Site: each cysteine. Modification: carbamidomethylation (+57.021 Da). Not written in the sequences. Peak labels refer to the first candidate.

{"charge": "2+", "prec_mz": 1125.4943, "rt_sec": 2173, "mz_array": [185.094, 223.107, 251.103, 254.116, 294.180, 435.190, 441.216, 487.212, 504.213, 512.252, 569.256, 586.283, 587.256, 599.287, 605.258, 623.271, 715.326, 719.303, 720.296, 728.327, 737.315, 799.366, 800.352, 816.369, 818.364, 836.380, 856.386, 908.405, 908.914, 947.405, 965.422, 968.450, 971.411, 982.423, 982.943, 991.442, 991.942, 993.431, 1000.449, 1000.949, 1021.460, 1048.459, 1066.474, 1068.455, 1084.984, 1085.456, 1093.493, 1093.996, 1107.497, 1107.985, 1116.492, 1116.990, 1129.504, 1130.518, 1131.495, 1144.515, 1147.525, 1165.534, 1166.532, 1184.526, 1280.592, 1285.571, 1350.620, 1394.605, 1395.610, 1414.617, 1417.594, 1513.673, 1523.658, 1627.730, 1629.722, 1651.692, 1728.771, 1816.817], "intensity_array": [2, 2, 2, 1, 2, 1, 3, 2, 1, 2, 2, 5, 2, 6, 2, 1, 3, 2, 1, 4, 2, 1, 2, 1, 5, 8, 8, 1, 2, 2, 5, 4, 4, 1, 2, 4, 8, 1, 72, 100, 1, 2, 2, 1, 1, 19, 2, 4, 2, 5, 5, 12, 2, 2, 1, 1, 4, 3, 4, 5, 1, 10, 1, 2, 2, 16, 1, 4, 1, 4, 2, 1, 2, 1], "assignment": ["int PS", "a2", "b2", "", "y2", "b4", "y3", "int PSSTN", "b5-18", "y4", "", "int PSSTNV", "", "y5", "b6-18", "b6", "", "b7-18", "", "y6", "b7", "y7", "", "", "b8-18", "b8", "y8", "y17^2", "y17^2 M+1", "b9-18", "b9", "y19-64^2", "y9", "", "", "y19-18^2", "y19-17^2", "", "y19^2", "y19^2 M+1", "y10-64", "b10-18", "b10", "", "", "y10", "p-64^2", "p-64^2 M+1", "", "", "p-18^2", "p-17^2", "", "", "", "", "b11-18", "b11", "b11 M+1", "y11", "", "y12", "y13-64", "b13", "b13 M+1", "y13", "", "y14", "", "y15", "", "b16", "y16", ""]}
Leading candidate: SYPSSTNVETVNDGAESAM[Oxidation]FK 99%
Modifications: oxidation on M19 | Elemental formula: C94H144N24O38S | Matched intensity: 91% | Protein match: Advillin (AVIL, O75366) | Location: 320-340

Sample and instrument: The sample was sourced from Homo sapiens. Digestion: trypsin. Fragmented using HCD.